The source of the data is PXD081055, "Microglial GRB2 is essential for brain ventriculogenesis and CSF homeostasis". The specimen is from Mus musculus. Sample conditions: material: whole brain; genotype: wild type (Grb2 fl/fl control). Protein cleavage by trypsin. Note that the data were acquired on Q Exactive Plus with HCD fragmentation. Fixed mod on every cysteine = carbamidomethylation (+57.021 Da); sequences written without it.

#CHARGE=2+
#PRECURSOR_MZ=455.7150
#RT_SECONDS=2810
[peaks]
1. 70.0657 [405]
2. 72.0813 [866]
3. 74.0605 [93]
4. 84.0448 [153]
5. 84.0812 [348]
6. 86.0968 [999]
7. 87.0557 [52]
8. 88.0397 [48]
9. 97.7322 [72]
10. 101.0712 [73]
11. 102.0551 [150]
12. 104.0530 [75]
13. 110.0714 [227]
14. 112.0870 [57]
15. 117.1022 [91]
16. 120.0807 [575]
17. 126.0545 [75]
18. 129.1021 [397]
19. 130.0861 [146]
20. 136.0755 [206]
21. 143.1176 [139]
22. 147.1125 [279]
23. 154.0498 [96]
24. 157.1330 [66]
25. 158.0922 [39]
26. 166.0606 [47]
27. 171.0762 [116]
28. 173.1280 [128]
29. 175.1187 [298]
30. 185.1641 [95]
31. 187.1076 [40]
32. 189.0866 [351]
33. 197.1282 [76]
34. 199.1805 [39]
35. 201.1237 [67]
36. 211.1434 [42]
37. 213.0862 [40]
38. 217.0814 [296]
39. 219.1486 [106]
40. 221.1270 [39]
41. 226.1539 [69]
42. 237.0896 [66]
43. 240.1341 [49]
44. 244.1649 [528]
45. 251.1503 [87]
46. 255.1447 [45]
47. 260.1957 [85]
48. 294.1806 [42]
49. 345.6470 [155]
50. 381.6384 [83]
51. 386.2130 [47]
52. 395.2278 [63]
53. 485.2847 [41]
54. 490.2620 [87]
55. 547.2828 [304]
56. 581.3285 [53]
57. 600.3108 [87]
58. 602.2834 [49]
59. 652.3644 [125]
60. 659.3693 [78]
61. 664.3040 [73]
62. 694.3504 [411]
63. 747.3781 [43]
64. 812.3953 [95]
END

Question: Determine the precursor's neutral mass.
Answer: 909.415 Da, from (m/z − 1.00728) × 2.

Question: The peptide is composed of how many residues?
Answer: It has 8 residues.

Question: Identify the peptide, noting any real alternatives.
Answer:
1. SEFGSLDR [high, 95%]

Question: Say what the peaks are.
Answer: 84.0448 E-H2O immonium; 86.0968 L/I immonium; 88.0397 D immonium; 102.0551 E immonium; 112.0870 R-NH3 immonium; 120.0807 F immonium; 158.0922 y(1)-NH3; 175.1187 y(1); 189.0866 a(2); 217.0814 b(2); 490.2620 y(4); 547.2828 y(5); 694.3504 y(6)

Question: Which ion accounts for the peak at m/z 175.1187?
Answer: For m/z 175.1187, the assignment is y(1): the last residue (R), charge 1+.

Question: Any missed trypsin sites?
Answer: None present.

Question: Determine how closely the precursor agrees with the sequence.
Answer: That is an error of -4.1 ppm, since the calculated m/z is 455.7169.